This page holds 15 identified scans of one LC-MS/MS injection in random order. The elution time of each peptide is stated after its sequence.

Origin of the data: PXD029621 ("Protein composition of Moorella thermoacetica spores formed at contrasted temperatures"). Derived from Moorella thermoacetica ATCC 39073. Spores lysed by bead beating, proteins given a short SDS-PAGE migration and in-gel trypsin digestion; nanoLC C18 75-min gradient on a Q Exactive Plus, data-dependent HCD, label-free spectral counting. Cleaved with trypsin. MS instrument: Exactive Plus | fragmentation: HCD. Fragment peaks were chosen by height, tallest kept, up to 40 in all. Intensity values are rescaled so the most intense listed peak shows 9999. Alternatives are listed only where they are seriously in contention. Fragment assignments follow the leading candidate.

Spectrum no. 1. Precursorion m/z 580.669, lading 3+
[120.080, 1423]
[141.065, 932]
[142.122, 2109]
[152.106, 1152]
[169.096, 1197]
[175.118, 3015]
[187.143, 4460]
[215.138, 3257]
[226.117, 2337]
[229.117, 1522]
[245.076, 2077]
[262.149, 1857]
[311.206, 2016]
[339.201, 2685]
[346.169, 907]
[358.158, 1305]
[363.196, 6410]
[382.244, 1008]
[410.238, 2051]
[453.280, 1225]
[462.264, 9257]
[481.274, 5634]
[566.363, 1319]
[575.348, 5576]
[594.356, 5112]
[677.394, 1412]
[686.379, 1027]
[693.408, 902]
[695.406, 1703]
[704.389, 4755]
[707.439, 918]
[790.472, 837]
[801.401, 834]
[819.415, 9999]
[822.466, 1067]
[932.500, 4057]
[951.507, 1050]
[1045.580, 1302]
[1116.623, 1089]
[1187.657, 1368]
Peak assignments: 175.118 [y1 +R], 262.149 [y2 +S], 363.196 [y3 +T], 462.264 [y4 +V], 575.348 [y5 +L], 704.389 [y6 +E], 819.415 [y7 +D], 932.500 [y8 +L], 1045.580 [y9 +L], 1116.623 [y10 +A], 1187.657 [y11 +A], 215.138 [b2 +LT], 695.406 [b8], 346.169 [y3-17], 686.379 [y6-18], 801.401 [y7-18], 677.394 [b8-18], 790.472 [b9-18], 187.143 [a2], 169.096 [PA internal], 226.117 [PAG internal], 229.117 [LD internal], 245.076 [DE internal], 339.201 [PAGL internal], 358.158 [LDE internal], 410.238 [PAGLA internal], 481.274 [PAGLAA internal]
Best hit: LTPAGLAALLDELVTSR
Certainty: 99%
Runners-up: none close
RT (min): 83.7

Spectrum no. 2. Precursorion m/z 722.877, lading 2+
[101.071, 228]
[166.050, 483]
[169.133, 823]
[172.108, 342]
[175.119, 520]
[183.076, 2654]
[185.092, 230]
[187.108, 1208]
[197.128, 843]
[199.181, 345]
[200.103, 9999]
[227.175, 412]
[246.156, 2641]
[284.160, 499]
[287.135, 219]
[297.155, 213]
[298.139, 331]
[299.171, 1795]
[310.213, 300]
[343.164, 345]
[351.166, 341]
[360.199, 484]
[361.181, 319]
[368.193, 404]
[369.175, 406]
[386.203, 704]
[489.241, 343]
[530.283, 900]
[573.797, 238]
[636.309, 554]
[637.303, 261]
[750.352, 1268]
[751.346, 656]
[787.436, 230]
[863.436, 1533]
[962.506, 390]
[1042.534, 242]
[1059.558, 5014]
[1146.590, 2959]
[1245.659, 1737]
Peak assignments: 175.119 [y1 +R], 246.156 [y2 +A], 360.199 [y3 +N], 489.241 [y4 +E], 636.309 [y5 +F], 750.352 [y6 +N], 863.436 [y7 +L], 962.506 [y8 +V], 1059.558 [y9 +P], 530.283 [y9^2], 1146.590 [y10 +S], 573.797 [y10^2], 1245.659 [y11 +V], 200.103 [b2 +AQ], 299.171 [b3 +V], 386.203 [b4 +S], 1042.534 [y9-17], 183.076 [b2-17], 368.193 [b4-18], 369.175 [b4-17], 172.108 [a2], 169.133 [PV-28 internal], 185.092 [SP internal], 187.108 [VS internal], 197.128 [PV internal], 284.160 [VSP internal], 310.213 [PVL internal], 101.071 [imm. Q]
Best hit: AQVSPVLNFENAR
Certainty: 99%
Runners-up: none close
RT (min): 50.6

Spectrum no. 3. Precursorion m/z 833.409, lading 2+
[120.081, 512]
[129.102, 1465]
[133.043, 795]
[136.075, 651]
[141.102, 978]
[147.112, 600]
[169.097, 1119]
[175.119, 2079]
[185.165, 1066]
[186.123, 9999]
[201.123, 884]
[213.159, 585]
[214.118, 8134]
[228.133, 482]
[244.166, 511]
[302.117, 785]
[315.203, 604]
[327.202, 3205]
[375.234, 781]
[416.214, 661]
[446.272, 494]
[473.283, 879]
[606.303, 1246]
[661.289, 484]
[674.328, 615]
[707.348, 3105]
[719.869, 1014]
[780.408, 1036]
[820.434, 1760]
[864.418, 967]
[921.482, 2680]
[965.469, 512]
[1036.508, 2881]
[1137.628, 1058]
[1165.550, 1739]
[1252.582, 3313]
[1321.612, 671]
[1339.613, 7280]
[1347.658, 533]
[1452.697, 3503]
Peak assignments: 175.119 [y1 +R], 375.234 [y3 +TV], 446.272 [y4 +A], 606.303 [y5 +C[Carbamidomethyl]], 707.348 [y6 +T], 820.434 [y7 +L], 921.482 [y8 +T], 1036.508 [y9 +D], 1165.550 [y10 +E], 1252.582 [y11 +S], 1339.613 [y12 +S], 1452.697 [y13 +L], 214.118 [b2 +NV], 327.202 [b3 +L], 1321.612 [y12-18], 186.123 [a2], 185.165 [VL-28 internal], 201.123 [LS internal], 213.159 [VL internal], 133.043 [imm. C(cam)]
Best hit: NVLSSEDTLTC[Carbamidomethyl]ATVR
Certainty: 99%
Runners-up: none close
RT (min): 44.8

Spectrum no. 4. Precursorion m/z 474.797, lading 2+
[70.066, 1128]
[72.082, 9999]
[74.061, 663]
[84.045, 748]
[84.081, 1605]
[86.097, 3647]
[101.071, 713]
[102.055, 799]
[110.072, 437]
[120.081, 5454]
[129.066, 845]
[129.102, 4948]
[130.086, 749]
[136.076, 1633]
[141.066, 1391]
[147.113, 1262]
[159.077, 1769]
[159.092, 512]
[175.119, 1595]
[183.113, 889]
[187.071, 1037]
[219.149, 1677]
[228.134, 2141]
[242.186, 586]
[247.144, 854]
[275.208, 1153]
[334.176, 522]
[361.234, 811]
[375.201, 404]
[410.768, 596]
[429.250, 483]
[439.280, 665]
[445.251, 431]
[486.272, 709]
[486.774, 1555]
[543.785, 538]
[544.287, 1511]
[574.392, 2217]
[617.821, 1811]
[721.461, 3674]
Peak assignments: 147.113 [y1 +K], 275.208 [y2 +K], 574.392 [y5 +VSL], 721.461 [y6 +F], 361.234 [y6^2], 410.768 [y7^2 +V], 439.280 [y8^2 +G], 129.066 [b2 +AG], 228.134 [b3 +V], 375.201 [b4 +F], 129.102 [y1-18], 130.086 [y1-17], 101.071 [a2], 219.149 [VF-28 internal], 242.186 [LK internal], 247.144 [VF internal], 334.176 [FVS internal], 72.082 [imm. V], 84.081 [imm. K-17], 86.097 [imm. L/I], 120.081 [imm. F]
Best hit: AGVFVSLKK
Certainty: 99%
Runners-up: none close
RT (min): 33.1

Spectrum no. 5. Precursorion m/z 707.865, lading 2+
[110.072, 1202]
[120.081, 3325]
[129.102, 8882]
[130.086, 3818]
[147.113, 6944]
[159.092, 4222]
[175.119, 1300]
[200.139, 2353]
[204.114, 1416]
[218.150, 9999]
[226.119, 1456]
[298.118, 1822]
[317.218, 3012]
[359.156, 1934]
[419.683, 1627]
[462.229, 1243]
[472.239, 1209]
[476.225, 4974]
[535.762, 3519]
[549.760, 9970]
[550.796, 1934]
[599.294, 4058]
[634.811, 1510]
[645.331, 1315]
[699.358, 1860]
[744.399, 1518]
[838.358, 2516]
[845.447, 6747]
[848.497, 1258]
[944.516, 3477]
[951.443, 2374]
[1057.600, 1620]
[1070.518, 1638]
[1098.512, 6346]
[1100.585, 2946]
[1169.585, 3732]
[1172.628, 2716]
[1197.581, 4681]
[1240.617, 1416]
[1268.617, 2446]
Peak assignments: 147.113 [y1 +K], 218.150 [y2 +A], 317.218 [y3 +V], 848.497 [y7], 1100.585 [y9 +HD], 550.796 [y9^2], 838.358 [b6], 419.683 [b6^2], 951.443 [b7 +L], 476.225 [b7^2], 1098.512 [b8 +F], 549.760 [b8^2], 1197.581 [b9 +V], 599.294 [b9^2], 1268.617 [b10 +A], 634.811 [b10^2], 129.102 [y1-18], 130.086 [y1-17], 200.139 [y2-18], 298.118 [b2-17], 1070.518 [a8], 1169.585 [a9], 1240.617 [a10], 699.358 [parent-17^2], 110.072 [imm. H], 120.081 [imm. F], 159.092 [imm. W]
Best hit: WQHDRDLFVAK
Certainty: 99%
Runners-up: none close
RT (min): 34.3

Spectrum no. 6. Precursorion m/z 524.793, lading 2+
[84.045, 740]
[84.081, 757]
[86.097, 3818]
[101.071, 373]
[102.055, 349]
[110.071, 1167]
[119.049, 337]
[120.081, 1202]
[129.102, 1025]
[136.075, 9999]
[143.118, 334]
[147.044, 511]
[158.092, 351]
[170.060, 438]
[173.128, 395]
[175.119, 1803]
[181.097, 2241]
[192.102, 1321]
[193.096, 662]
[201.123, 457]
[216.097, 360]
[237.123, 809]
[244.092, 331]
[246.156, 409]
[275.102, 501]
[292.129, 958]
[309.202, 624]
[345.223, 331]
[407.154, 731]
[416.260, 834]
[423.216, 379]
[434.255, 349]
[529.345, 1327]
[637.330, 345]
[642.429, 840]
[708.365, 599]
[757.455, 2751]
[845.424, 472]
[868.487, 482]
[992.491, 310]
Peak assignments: 175.119 [y1 +R], 246.156 [y2 +A], 345.223 [y3 +V], 416.260 [y4 +A], 529.345 [y5 +L], 642.429 [y6 +I], 757.455 [y7 +D], 292.129 [b2 +YQ], 407.154 [b3 +D], 158.092 [y1-17], 868.487 [y8-17], 434.255 [y8-18^2], 275.102 [b2-17], 216.097 [QD-28 internal], 244.092 [QD internal], 84.045 [imm. Q-17], 86.097 [imm. L/I], 101.071 [imm. Q], 136.075 [imm. Y]
Best hit: YQDILAVAR
Certainty: 99%
Runners-up: none close
RT (min): 46.5

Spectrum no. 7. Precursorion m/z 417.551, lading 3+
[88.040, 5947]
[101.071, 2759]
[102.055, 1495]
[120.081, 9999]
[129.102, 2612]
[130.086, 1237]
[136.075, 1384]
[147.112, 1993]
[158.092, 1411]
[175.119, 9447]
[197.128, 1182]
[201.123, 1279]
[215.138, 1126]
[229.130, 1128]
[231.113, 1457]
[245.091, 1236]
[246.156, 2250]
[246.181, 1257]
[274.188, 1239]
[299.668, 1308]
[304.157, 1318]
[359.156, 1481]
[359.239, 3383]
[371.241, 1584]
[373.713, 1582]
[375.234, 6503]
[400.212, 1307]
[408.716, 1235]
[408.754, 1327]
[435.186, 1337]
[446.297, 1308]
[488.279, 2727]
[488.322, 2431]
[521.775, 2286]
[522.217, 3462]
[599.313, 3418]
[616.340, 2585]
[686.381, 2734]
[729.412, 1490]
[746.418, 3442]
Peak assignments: 175.119 [y1 +R], 246.156 [y2 +A], 359.239 [y3 +L], 488.279 [y4 +E], 616.340 [y5 +Q], 359.156 [b3 +DKD], 522.217 [b4 +Y], 158.092 [y1-17], 229.130 [y2-17], 599.313 [y5-17], 299.668 [y5-18^2], 88.040 [a1], 101.071 [imm. Q], 102.055 [imm. E], 136.075 [imm. Y]
Best hit: DKDYIQELAR
Certainty: 99%
Runners-up: none close
RT (min): 41.8

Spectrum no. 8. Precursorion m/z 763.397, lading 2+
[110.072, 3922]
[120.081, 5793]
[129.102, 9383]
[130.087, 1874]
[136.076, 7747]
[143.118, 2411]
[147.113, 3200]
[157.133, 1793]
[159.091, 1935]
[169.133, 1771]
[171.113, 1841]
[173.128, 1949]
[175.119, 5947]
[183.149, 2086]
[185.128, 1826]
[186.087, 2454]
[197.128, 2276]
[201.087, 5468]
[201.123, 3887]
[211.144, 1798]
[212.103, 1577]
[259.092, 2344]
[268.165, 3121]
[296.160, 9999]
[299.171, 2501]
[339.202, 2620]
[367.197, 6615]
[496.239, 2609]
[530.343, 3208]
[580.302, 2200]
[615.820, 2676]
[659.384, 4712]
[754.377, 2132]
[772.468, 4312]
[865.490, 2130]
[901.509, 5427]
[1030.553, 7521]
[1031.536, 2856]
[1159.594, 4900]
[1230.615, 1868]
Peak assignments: 147.113 [y1 +K], 530.343 [y4 +NLR], 659.384 [y5 +E], 772.468 [y6 +L], 901.509 [y7 +E], 1030.553 [y8 +E], 1159.594 [y9 +E], 580.302 [y9^2], 615.820 [y10^2 +A], 296.160 [b3 +[Gln->pyro-Glu]-QAL], 367.197 [b4 +A], 496.239 [b5 +E], 129.102 [y1-18], 130.087 [y1-17], 268.165 [a3], 339.202 [a4], 157.133 [AL-28 internal], 185.128 [AL internal], 201.087 [AE internal], 259.092 [EE internal]
Best hit: [Gln->pyro-Glu]-QALAEEELENLRK
Certainty: 99%
Runners-up: none close
RT (min): 59.9

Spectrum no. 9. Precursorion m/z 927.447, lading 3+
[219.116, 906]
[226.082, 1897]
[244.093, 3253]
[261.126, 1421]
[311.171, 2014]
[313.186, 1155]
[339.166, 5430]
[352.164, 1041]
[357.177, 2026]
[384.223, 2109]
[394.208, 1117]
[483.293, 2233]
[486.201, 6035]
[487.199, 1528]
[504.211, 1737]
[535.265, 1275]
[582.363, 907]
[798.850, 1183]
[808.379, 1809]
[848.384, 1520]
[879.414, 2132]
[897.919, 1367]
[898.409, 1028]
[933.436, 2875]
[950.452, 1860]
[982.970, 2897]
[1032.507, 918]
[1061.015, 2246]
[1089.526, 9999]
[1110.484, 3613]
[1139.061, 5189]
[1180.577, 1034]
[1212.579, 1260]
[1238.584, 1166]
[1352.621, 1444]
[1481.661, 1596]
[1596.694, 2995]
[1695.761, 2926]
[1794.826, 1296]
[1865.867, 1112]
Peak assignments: 535.265 [y4], 808.379 [y6 +C[Carbamidomethyl]L], 879.414 [y7 +A], 950.452 [y8 +A], 1110.484 [y9 +C[Carbamidomethyl]], 1238.584 [y10 +K], 1352.621 [y11 +N], 1481.661 [y12 +E], 1596.694 [y13 +D], 798.850 [y13^2], 1695.761 [y14 +V], 848.384 [y14^2], 1794.826 [y15 +V], 897.919 [y15^2], 1865.867 [y16 +A], 933.436 [y16^2], 982.970 [y17^2 +V], 1032.507 [y18^2 +V], 1061.015 [y19^2 +G], 1089.526 [y20^2 +G], 1139.061 [y21^2 +V], 1212.579 [y22^2 +M[Oxidation]], 244.093 [b2 +EN], 357.177 [b3 +L], 504.211 [b4 +M[Oxidation]], 1180.577 [y22-64^2], 226.082 [b2-18], 339.166 [b3-18], 486.201 [b4-18], 261.126 [LM[Oxidation] internal], 313.186 [VGGV internal]
Best hit: ENLM[Oxidation]VGGVVAVVDENKC[Carbamidomethyl]AAC[Carbamidomethyl]LTC[Carbamidomethyl]VR
Certainty: 99%
Runners-up: none close
RT (min): 59.9

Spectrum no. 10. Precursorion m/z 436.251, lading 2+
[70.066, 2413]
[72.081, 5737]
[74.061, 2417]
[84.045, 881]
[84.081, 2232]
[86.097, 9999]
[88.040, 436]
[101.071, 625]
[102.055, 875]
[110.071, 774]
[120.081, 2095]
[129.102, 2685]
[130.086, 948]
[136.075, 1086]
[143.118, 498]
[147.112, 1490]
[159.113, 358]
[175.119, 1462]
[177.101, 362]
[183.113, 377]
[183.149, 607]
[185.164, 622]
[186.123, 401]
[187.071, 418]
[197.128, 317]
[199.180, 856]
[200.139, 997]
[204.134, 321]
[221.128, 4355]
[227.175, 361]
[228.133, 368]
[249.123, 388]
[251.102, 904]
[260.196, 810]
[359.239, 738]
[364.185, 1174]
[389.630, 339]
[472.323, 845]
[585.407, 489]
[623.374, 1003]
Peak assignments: 147.112 [y1 +K], 260.196 [y2 +I], 623.374 [y5 +SYL], 249.123 [b2 +TF], 129.102 [y1-18], 130.086 [y1-17], 74.061 [a1], 221.128 [a2], 199.180 [LI-28 internal], 227.175 [LI internal], 251.102 [SY internal], 364.185 [SYL internal], 84.081 [imm. K-17], 86.097 [imm. L/I], 120.081 [imm. F], 136.075 [imm. Y]
Best hit: TFSYLIK
Certainty: 95%
Runners-up: none close
RT (min): 47.9

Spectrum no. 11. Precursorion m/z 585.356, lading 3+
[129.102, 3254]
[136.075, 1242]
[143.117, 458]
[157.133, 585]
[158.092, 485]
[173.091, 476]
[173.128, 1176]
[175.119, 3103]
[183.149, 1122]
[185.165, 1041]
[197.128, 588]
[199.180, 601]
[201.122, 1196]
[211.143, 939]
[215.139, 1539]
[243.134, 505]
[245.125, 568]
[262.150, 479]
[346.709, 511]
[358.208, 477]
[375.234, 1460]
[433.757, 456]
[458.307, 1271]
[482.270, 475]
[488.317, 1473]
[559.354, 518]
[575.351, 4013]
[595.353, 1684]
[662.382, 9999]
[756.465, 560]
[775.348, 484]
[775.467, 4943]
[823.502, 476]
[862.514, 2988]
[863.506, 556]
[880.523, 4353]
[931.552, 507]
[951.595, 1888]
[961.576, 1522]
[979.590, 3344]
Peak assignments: 175.119 [y1 +R], 262.150 [y2 +S], 375.234 [y3 +I], 488.317 [y4 +L], 575.351 [y5 +S], 662.382 [y6 +S], 775.467 [y7 +L], 931.552 [y9 +GV], 756.465 [y14^2], 243.134 [b2 +EL], 823.502 [b7], 880.523 [b8 +G], 979.590 [b9 +V], 158.092 [y1-17], 245.125 [y2-17], 358.208 [y3-17], 482.270 [b4-18], 595.353 [b5-18], 346.709 [b6-18^2], 862.514 [b8-18], 961.576 [b9-18], 215.139 [a2], 951.595 [a9], 173.128 [LS-28 internal], 183.149 [LP-28 internal], 201.122 [LS internal], 211.143 [LP internal]
Best hit: ELTRLPLGVLSSLISR
Certainty: 99%
Runners-up: none close
RT (min): 80.5

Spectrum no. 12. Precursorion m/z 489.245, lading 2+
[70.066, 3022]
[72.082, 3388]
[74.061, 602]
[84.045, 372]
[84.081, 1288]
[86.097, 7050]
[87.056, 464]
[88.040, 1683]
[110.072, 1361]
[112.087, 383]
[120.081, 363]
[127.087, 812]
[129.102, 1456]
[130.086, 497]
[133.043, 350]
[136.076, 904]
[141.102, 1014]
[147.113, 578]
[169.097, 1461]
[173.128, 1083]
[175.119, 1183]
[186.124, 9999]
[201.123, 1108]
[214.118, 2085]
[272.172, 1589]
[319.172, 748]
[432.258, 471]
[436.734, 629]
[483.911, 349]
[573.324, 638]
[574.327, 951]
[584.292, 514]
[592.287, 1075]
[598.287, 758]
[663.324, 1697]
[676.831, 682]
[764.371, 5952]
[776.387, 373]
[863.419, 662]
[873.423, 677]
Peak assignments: 175.119 [y1 +R], 319.172 [y3 +GS], 432.258 [y4 +I], 592.287 [y5 +C[Carbamidomethyl]], 663.324 [y6 +A], 764.371 [y7 +T], 214.118 [b2 +NV], 87.056 [a1], 186.124 [a2], 173.128 [VT-28 internal], 201.123 [VT internal], 72.082 [imm. V], 74.061 [imm. T], 86.097 [imm. L/I], 112.087 [imm. R-17], 133.043 [imm. C(cam)]
Best hit: NVTAC[Carbamidomethyl]IGSR
Certainty: 99%
Runners-up: none close
RT (min): 22.7

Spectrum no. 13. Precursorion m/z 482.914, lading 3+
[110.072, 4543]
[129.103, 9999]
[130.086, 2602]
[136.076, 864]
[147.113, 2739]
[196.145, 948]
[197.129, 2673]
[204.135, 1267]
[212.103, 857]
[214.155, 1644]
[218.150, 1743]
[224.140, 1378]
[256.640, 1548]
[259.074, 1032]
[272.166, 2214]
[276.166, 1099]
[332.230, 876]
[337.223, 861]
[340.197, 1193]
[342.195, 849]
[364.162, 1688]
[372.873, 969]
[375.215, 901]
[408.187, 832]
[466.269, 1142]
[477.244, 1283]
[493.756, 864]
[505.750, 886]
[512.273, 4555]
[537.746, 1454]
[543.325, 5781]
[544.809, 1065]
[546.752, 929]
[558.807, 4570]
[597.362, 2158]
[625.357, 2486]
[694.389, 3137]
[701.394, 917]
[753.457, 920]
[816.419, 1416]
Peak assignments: 147.113 [y1 +K], 204.135 [y2 +G], 332.230 [y3 +K], 543.325 [y5 +PN], 272.166 [y5^2], 701.394 [y7 +GT], 816.419 [y8 +D], 546.752 [y10^2 +EM[Oxidation]], 129.103 [y1-18], 130.086 [y1-17], 342.195 [y7-18^2], 537.746 [y10-18^2], 224.140 [b2-18], 337.223 [b3-18], 466.269 [b4-18], 214.155 [a2], 340.197 [PNK internal]
Best hit: QLIEM[Oxidation]DGTPNKGK
Certainty: 99%
Runners-up: none close
Looks chimeric with: RFAHLKPEHIAK (3+, m/z 482.95): 218.150 [y2], 375.215 [b3], 512.273 [b4], 625.357 [b5], 694.389 [y6], 753.457 [b6]
RT (min): 18.7

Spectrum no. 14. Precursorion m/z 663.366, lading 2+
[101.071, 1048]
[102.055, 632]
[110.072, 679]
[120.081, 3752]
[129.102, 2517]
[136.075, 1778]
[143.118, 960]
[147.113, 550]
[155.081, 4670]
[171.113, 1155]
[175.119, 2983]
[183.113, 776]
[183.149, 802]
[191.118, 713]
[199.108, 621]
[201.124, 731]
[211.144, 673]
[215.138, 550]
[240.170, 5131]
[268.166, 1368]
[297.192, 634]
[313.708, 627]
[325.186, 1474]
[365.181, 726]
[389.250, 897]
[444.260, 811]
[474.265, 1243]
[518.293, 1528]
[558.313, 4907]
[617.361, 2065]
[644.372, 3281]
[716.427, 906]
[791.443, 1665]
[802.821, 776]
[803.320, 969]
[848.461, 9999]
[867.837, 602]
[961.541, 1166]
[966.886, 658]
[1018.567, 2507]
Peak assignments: 175.119 [y1 +R], 474.265 [y4 +GLE], 644.372 [y6 +GL], 791.443 [y7 +F], 848.461 [y8 +G], 961.541 [y9 +I], 1018.567 [y10 +G], 558.313 [y11^2 +P], 365.181 [b4], 183.113 [a2], 143.118 [GI-28 internal], 155.081 [PG internal], 171.113 [GI internal], 268.166 [PGI internal], 325.186 [PGIG internal], 101.071 [imm. Q], 102.055 [imm. E], 120.081 [imm. F]
Best hit: [Gln->pyro-Glu]-QVPGIGFGLGLER
Certainty: 99%
Runners-up: none close
RT (min): 78.8

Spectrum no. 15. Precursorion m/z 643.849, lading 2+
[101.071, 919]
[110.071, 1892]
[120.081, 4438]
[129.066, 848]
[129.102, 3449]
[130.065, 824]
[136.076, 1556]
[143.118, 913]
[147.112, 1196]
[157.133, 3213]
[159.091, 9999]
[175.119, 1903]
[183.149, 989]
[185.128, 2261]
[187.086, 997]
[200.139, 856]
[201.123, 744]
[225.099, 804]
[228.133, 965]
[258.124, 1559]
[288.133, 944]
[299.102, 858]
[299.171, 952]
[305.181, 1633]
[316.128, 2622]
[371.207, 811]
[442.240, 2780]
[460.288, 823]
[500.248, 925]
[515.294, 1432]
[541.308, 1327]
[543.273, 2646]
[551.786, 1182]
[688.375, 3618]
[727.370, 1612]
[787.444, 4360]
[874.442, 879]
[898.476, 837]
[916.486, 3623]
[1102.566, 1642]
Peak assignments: 147.112 [y1 +K], 305.181 [y3 +SA], 442.240 [y4 +H], 541.308 [y5 +V], 688.375 [y6 +F], 787.444 [y7 +V], 916.486 [y8 +E], 1102.566 [y9 +W], 551.786 [y9^2], 185.128 [b2 +LA], 371.207 [b3 +W], 500.248 [b4 +E], 129.102 [y1-18], 200.139 [y2-18], 201.123 [y2-17], 898.476 [y8-18], 543.273 [y9-17^2], 157.133 [a2], 225.099 [HS internal], 258.124 [AW internal], 288.133 [WE-28 internal], 316.128 [WE internal], 110.071 [imm. H], 120.081 [imm. F], 159.091 [imm. W]
Best hit: LAWEVFVHSAK
Certainty: 99%
Runners-up: none close
RT (min): 57.7